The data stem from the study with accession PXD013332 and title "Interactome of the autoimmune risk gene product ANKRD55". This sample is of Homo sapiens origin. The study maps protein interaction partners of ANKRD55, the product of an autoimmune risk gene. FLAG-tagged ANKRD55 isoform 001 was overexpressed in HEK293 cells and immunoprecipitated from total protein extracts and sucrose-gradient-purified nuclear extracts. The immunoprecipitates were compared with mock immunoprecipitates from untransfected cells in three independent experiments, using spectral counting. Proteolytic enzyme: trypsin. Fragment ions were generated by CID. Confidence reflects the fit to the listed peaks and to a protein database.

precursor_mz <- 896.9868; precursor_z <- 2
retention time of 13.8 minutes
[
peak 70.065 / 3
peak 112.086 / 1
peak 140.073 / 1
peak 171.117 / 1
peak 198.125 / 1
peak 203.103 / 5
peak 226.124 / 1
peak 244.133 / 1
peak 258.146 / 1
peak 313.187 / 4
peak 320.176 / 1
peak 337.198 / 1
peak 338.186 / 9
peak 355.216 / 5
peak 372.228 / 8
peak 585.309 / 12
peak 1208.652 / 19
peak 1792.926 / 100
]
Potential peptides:
- TEPTRPPPSQSSRPQK - 60%
Fragment ions: 70.065 -> imm(P) | 112.086 -> imm(R-NH3) | 203.103 -> a2 | 258.146 -> y2-NH3 | 372.228 -> y3 | 585.309 -> b5 | 1208.652 -> y11 | 1792.926 -> parent